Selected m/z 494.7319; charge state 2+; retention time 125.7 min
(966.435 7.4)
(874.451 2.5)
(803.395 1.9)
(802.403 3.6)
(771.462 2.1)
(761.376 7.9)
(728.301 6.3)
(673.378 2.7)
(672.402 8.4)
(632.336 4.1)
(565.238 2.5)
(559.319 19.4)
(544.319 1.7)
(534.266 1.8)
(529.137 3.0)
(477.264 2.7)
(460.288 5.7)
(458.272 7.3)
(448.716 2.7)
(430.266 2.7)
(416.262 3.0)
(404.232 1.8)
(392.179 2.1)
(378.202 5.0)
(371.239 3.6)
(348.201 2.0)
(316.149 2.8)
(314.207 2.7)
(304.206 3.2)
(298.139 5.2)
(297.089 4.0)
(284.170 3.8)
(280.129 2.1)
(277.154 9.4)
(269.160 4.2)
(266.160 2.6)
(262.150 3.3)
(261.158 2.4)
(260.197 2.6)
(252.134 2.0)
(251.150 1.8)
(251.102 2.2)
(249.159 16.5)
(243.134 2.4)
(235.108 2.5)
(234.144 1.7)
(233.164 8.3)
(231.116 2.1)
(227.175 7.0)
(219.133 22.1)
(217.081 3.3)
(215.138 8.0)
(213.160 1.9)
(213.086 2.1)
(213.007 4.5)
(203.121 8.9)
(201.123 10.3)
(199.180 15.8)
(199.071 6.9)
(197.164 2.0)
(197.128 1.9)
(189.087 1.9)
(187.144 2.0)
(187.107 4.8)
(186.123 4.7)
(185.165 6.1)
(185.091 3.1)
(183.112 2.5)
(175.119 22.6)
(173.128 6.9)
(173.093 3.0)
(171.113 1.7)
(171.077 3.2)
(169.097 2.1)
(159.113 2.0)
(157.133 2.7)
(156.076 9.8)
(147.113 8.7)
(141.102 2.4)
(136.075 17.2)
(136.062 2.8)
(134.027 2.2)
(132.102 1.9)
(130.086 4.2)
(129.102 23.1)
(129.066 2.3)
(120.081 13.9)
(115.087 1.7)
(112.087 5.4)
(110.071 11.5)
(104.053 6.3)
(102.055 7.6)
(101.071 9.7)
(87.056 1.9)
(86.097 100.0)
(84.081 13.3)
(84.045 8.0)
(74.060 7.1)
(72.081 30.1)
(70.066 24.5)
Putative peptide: IFYQTC[+58.0055]R
Probability correct: 0.65
Competing matches: none in contention
Assigned peaks: 175.119 y1, 565.238 y4, 728.301 y5, 261.158 b2, 534.266 b4-H2O, 233.164 a2, 74.060 immonium T, 84.045 immonium Q-NH3, 86.097 immonium L/I, 101.071 immonium Q, 112.087 immonium R-NH3, 120.081 immonium F, 136.075 immonium Y

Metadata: The study covers Callithrix jacchus and Mus musculus. The sample: health: normal; time: adult; extract: postsynaptic density fraction. Proteolytic enzyme: trypsin. Fragmentation by HCD; spectra measured on Q Exactive HF-X.